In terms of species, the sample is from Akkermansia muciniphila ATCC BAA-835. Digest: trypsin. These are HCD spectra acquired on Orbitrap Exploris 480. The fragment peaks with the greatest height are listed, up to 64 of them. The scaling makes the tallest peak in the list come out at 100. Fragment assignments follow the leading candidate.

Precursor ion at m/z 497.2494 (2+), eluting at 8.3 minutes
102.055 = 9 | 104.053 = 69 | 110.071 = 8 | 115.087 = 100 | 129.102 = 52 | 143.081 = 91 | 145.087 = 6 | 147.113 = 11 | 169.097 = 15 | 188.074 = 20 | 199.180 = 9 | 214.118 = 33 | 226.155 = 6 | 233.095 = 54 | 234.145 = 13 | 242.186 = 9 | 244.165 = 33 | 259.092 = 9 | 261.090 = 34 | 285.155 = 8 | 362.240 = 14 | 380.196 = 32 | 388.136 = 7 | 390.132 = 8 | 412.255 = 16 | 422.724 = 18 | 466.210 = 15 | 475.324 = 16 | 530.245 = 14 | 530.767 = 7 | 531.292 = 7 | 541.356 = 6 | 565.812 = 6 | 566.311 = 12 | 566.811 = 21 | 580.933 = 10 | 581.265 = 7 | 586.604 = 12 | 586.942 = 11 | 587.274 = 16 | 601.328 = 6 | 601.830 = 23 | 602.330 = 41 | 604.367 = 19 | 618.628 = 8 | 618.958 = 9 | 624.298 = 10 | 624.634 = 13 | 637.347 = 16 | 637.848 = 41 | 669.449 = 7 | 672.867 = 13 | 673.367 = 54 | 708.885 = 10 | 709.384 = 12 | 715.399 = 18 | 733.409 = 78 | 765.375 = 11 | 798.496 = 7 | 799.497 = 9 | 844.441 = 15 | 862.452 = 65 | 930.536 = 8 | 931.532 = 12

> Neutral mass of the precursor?
With 1.00728 as the proton mass, (m/z − 1.00728) × 2 = 992.484 Da.

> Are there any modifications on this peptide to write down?
None.

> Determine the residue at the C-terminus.
Lysine, i.e. K.

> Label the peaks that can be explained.
147.113 [y1], 234.145 [y2], 362.240 [y3], 475.324 [y4], 604.367 [y5], 733.409 [y6], 862.452 [y7], 261.090 [b2], 390.132 [b3], 129.102 [y1-H2O], 715.399 [y6-H2O], 844.441 [y7-H2O], 422.724 [y7-H2O++], 233.095 [a2], 388.136 [EEE internal], 102.055 [Imm-E], 104.053 [Imm-M]

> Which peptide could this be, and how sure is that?
MEEELKSK
Chance of being right: 99%
Not ruled out: none

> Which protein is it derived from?
ATPase AAA-2 domain protein (Amuc_0059, B2ULB6), residues 531 to 538.

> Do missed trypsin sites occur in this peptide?
The missed-cleavage count is 1, with no cut after K6.